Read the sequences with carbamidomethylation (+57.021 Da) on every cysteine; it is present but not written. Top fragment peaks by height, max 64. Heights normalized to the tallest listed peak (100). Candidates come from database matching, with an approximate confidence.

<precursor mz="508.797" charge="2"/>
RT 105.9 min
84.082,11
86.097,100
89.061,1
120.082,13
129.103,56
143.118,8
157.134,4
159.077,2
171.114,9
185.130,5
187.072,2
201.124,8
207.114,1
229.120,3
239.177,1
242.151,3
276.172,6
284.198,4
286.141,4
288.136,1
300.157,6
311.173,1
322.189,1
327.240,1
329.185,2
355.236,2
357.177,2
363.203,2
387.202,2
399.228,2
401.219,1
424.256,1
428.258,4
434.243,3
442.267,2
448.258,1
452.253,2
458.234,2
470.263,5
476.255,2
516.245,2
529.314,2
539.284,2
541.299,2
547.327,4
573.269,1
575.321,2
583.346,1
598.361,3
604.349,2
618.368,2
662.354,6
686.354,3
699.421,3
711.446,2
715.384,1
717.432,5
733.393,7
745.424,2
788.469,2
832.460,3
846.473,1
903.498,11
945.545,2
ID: unknown
Observed mass: 1015.579 Da

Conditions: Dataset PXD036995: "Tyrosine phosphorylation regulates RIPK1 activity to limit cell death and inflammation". Sample origin: Homo sapiens. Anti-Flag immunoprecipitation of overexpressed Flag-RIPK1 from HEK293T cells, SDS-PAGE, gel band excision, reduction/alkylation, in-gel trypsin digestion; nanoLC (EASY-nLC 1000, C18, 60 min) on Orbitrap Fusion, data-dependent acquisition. Sample conditions: strain: HEK293T; material: cells; genotype: overexpression of Flag-tagged human RIPK1; treatment: anti-Flag pull-down of Flag-RIPK1; extract: anti-Flag immunoprecipitate, in-gel tryptic digest. Proteins were cut into peptides with trypsin. MS instrument: Orbitrap Fusion | fragmentation: HCD.